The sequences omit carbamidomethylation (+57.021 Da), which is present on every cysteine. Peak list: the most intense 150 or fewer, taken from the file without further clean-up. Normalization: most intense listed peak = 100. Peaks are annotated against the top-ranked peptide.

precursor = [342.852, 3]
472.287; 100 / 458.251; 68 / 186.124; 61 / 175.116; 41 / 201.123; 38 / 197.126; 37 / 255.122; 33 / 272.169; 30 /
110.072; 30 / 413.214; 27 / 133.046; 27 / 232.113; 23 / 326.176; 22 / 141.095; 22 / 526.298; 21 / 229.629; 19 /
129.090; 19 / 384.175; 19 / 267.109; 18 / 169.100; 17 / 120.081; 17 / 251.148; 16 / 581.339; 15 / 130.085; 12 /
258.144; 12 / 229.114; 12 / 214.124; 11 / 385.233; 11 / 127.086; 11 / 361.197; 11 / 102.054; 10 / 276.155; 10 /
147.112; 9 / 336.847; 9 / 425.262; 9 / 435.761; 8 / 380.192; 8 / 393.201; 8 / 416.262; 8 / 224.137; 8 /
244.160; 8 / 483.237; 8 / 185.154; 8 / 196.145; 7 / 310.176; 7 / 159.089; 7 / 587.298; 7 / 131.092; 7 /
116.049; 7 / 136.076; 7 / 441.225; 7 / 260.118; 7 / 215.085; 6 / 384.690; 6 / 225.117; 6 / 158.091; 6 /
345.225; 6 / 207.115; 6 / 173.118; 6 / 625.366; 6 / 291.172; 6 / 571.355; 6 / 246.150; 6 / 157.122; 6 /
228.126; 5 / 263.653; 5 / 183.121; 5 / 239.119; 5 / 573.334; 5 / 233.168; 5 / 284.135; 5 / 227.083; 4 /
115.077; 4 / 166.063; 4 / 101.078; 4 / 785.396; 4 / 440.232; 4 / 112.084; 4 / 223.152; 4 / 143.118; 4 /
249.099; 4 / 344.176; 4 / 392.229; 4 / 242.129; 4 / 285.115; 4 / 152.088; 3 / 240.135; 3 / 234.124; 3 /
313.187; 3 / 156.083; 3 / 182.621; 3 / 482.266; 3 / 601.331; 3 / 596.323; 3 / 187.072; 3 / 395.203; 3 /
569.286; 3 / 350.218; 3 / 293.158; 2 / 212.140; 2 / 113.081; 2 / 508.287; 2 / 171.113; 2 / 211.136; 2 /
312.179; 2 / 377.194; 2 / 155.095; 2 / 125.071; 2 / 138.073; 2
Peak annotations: y1 147.112; y2 276.155; y3 413.214; y4 526.298; y4²⁺ 263.653; y5 625.366; y5²⁺ 313.187; y6 785.396; y6²⁺ 393.201; y1-NH3 130.085; y2-H2O 258.144; y3-H2O 395.203; y4-H2O 508.287; y6-NH3²⁺ 384.690; b2-H2O 224.137; b4-H2O 483.237; b5-H2O 596.323; precursor-H2O³⁺ 336.847; immonium E 102.054; immonium H 110.072
Peptide call: QLCVLHEK [secure]
Mods: only the fixed ones; Explained intensity: 16%; Cleavages seen: 6 of 7; Source protein: Albumin (ALB, P02768); Protein's organism: Homo sapiens; Neutral mass: 1025.534 Da; Cleavage: one end was not made by the enzyme

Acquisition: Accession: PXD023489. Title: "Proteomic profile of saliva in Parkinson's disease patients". The sample was obtained from Homo sapiens. Sample conditions: material: saliva. Proteolysis was carried out with trypsin. Tandem mass spectra were obtained on Q Exactive.